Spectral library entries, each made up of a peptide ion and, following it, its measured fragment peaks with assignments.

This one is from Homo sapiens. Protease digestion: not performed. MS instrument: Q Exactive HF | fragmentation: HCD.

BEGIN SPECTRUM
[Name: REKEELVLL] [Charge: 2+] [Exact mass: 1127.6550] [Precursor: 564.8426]
1. 84.046: 7 "immonium E-H2O"
2. 84.082: 16 "immonium K-NH3"
3. 86.098: 100 "immonium L/I"
4. 86.101: 2
5. 89.061: 4
6. 101.072: 5
7. 102.056: 11 "immonium E"
8. 110.073: 12
9. 112.088: 2 "immonium R-NH3"
10. 118.088: 4
11. 120.082: 12
12. 129.056: 2
13. 129.104: 29
14. 132.103: 17 "y1"
15. 133.087: 5
16. 136.077: 9
17. 143.119: 4
18. 155.083: 3
19. 155.094: 2
20. 157.135: 3
21. 159.093: 2
22. 172.135: 2
23. 173.094: 12
24. 173.130: 9
25. 175.121: 4
26. 184.075: 3
27. 185.094: 4
28. 185.167: 12
29. 187.073: 2
30. 187.110: 2
31. 197.130: 4
32. 199.182: 2
33. 201.089: 5
34. 201.125: 5
35. 213.162: 9
36. 215.141: 4
37. 229.120: 2
38. 233.167: 3
39. 240.137: 2
40. 240.198: 12
41. 241.157: 3
42. 243.137: 7
43. 245.189: 30 "y2"
44. 261.162: 2
45. 276.169: 3
46. 286.155: 2 "b2"
47. 297.221: 7
48. 302.106: 3
49. 312.158: 3
50. 321.685: 2
51. 325.216: 4
52. 336.673: 4 "b5(2+)"
53. 363.696: 2
54. 372.210: 2
55. 375.239: 2
56. 379.218: 17
57. 384.210: 5 "b6-H2O(2+)"
58. 384.737: 6
59. 386.206: 4
60. 393.215: 19 "b6(2+)"
61. 398.735: 2
62. 411.230: 2
63. 419.747: 4
64. 420.240: 6
65. 426.755: 2
66. 427.246: 5
67. 428.752: 58
68. 433.745: 5 "b7-H2O(2+)"
69. 435.760: 18
70. 440.751: 3
71. 442.750: 19 "b7(2+)"
72. 449.758: 13
73. 464.284: 6
74. 476.288: 2
75. 476.780: 4
76. 485.295: 22
77. 490.288: 2 "b8-H2O(2+)"
78. 499.256: 2
79. 499.292: 6 "b8(2+)"
80. 503.298: 3
81. 507.771: 6
82. 508.303: 3
83. 528.860: 7
84. 543.293: 5 "b4"
85. 546.873: 4
86. 548.850: 2
87. 632.344: 2
88. 672.336: 9 "b5"
89. 683.379: 3
90. 746.388: 2
91. 757.427: 4 "a6"
92. 771.409: 4
93. 785.423: 14 "b6"
94. 803.410: 8
95. 856.497: 13 "a7"
96. 860.434: 4
97. 884.492: 25 "b7"
98. 898.509: 11
99. 997.575: 3 "b8"
100. 1014.535: 4
END SPECTRUM
Conf.: confident

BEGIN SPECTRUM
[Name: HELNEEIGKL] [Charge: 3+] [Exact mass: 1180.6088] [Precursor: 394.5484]
1. 84.046: 41 "immonium E-H2O"
2. 84.082: 20 "immonium K-NH3"
3. 85.030: 10
4. 86.098: 84 "immonium L/I"
5. 87.057: 13 "immonium N"
6. 88.041: 5
7. 97.066: 2
8. 102.056: 87 "immonium E"
9. 104.072: 2
10. 110.073: 46 "immonium H"
11. 112.088: 3
12. 115.052: 2
13. 120.082: 43
14. 122.083: 5
15. 123.082: 2
16. 129.104: 100
17. 130.051: 11
18. 130.067: 4
19. 132.103: 9 "y1"
20. 136.077: 5
21. 138.068: 3
22. 141.104: 5
23. 143.096: 3
24. 143.119: 2
25. 147.114: 2
26. 159.093: 3
27. 159.114: 12 "y3(2+)"
28. 167.599: 2
29. 169.099: 5
30. 175.121: 3
31. 176.605: 3
32. 180.104: 2
33. 186.126: 75 "int(GK)"
34. 187.109: 2
35. 195.078: 2
36. 197.131: 10
37. 199.073: 3
38. 204.136: 6
39. 213.089: 2
40. 215.141: 4
41. 215.657: 5 "y4(2+)"
42. 225.125: 3
43. 226.084: 4
44. 239.116: 10 "a2"
45. 241.084: 5 "int(EE-H2O)"
46. 243.173: 3 "y2-NH3"
47. 244.216: 8
48. 249.101: 8 "b2-H2O"
49. 256.626: 2
50. 257.627: 2
51. 259.095: 2 "int(EE)"
52. 260.199: 18 "y2"
53. 266.632: 5
54. 267.111: 49 "b2"
55. 280.629: 3
56. 282.183: 3
57. 286.179: 2
58. 286.669: 13
59. 299.211: 9 "y3-H2O"
60. 302.103: 2
61. 303.632: 4 "b5-NH3(2+)"
62. 313.484: 3
63. 317.221: 65 "y3"
64. 322.148: 14
65. 328.654: 5
66. 329.197: 6
67. 336.205: 9
68. 357.228: 4
69. 360.901: 2
70. 362.186: 25 "b3-H2O"
71. 378.912: 2
72. 379.721: 25
73. 380.197: 22 "b3"
74. 388.153: 2
75. 392.689: 16
76. 396.187: 2
77. 397.224: 3
78. 397.696: 3
79. 410.184: 4
80. 412.234: 3
81. 412.295: 2 "y4-H2O"
82. 430.246: 6
83. 430.306: 28 "y4"
84. 449.218: 3
85. 466.244: 3 "a4"
86. 469.724: 6
87. 476.228: 2 "b4-H2O"
88. 483.720: 5
89. 494.240: 27 "b4"
90. 541.340: 6 "y5-H2O"
91. 555.307: 5
92. 558.290: 3
93. 559.351: 6 "y5"
94. 595.290: 4 "a5"
95. 605.273: 8 "b5-H2O"
96. 606.255: 6 "b5-NH3"
97. 623.284: 24 "b5"
98. 657.323: 2
99. 735.301: 5 "b6-NH3"
100. 752.328: 7 "b6"
END SPECTRUM
Conf.: confident